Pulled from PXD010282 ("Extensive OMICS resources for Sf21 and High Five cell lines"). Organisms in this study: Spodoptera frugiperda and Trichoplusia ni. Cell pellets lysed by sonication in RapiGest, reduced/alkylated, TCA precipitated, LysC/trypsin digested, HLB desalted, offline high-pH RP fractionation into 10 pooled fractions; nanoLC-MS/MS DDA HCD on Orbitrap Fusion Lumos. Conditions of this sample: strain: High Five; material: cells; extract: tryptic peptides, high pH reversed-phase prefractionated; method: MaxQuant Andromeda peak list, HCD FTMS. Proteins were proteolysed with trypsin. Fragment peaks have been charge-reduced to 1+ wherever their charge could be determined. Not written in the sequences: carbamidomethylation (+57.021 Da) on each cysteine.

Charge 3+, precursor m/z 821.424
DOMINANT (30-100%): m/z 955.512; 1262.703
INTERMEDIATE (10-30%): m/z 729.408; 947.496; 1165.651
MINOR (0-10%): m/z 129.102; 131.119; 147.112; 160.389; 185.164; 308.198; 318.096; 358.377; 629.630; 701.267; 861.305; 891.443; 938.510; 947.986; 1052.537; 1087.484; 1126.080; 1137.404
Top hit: LICPSGTDQDLPPLPEPEGSVLK - 90%
Elemental formula: C108H176N26O37S
Monoisotopic mass: 2461.2410 Da
Explained intensity: 67%
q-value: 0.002
Order not shown by the fragments: L1-D10, P13-L14, P15-E16, P17-L22
Ion assignments: 147.112 is y1; 729.408 is y7; 955.512 is y9; 1165.651 is y11; 1262.703 is y12; 1087.484 is b10; 129.102 is y1-H2O; 308.198 is int(LPP)